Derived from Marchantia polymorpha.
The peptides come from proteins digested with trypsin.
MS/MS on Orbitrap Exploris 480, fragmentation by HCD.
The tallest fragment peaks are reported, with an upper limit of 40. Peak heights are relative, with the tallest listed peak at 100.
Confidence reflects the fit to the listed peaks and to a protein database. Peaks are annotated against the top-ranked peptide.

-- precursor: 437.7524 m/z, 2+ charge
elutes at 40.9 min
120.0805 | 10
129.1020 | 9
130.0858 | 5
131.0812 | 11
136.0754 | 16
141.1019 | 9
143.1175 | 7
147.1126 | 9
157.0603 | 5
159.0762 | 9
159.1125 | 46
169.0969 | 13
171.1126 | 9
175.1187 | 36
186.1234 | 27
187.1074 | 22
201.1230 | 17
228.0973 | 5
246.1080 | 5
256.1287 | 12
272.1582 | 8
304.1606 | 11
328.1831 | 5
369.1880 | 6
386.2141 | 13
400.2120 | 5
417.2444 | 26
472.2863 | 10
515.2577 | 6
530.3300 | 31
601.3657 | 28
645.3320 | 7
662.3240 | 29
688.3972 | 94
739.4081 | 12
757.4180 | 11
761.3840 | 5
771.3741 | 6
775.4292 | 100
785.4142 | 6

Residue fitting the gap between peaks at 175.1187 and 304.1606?
The spacing comes out at 129.0419. That corresponds to glutamate (E), residue mass 129.0426.

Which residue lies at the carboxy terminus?
Arginine, i.e. R.

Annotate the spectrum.
mz,ion
175.1187,y1 +R
304.1606,y2 +E
417.2444,y3 +I
530.3300,y4 +L
601.3657,y5 +A
688.3972,y6 +S
775.4292,y7 +S
187.1074,b2 +VS
757.4180,y7-H2O
169.0969,b2-H2O
256.1287,b3-H2O
159.1125,a2
131.0812,internal SA-CO
159.0762,internal SA
228.0973,internal SSA-H2O
246.1080,internal SSA
272.1582,internal SAL

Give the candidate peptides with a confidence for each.
#1 VSSALIER (99%)

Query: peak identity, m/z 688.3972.
The ion observed at m/z 688.3972 is y6. It represents the last 6 residues (SALIER), charge 1+.

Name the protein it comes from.
Mitochondrial proton/calcium exchanger protein (AXG93_669s1370, A0A176WA78), residues 775 to 782 (shared; other genes: 1).